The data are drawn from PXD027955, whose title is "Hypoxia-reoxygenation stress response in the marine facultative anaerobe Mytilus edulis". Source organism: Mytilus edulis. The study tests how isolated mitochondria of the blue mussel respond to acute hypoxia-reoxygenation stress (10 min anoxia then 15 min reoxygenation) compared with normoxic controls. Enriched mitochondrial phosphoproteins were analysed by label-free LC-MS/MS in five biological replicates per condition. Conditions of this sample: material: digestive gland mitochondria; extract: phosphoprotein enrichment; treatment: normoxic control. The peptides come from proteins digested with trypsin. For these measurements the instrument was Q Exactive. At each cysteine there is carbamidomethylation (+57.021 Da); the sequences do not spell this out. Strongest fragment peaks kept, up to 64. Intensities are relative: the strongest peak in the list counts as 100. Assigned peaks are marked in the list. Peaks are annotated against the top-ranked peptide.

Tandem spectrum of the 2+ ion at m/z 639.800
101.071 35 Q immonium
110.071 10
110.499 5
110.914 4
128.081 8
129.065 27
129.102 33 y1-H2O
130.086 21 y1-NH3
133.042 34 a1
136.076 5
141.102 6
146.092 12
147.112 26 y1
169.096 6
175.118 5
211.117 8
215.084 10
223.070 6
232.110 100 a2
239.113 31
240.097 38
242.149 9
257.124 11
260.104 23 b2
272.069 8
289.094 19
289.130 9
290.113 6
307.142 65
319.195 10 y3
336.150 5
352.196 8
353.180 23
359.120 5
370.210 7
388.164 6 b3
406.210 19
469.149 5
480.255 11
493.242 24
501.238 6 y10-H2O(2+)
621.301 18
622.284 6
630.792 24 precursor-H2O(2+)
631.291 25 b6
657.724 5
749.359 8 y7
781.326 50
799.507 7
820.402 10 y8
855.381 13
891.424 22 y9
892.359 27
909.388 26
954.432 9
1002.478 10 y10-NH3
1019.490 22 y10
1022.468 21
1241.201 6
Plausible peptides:
#1 CVQAATEAETAK (confidence 99%)
Mods: only the fixed ones
Elemental formula: C51H87N15O21S
Calculated monoisotopic mass: 1277.5922 Da
Bond coverage: 7 of 11
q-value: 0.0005
Order taken from the database: C1-V2, E7-E9, T10-A11